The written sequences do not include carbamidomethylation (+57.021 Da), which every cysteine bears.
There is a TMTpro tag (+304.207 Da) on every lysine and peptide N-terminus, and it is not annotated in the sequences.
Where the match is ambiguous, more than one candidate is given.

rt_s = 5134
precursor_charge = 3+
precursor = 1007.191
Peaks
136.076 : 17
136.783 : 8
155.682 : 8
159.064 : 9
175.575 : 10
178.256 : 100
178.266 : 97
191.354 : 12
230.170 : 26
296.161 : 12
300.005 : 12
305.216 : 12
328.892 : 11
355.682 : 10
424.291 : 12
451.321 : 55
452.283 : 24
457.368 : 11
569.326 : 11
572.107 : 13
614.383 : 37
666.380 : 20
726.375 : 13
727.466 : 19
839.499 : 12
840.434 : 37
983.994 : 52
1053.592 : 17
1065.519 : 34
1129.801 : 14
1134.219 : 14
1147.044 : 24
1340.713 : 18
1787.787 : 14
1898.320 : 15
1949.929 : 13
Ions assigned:
- immonium Y, 136.076
- intact tag, 305.216
- a1, 424.291
- y1, 451.321
- b1, 452.283
- y2, 614.383
- b3, 666.380
- b10++, 726.375
- y3, 727.466
- b12++, 840.434
- b15++, 983.994
- y5, 1053.592
- b16++, 1065.519
- b17++, 1147.044
- y8, 1340.713
- b15-NH3, 1949.929
Top hit: FVDNIASREDLDSAEYYLYK
Chance of being right: 0.90
Chemical formula: C125[13C]14H209N27[15N]4O43 | Bond coverage: 9 of 19 | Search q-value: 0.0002 | Species: Mus musculus | Order not fixed by the main ion series: V2-D3, N4-D10, L11-D12, S13-E15

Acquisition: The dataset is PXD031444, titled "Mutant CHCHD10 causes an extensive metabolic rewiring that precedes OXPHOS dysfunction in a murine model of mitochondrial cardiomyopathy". This one is from Mus musculus. Sample details: material: heart. Peptides were produced with trypsin as the protease. Spectra were acquired by HCD fragmentation; the instrument was Orbitrap Fusion Lumos.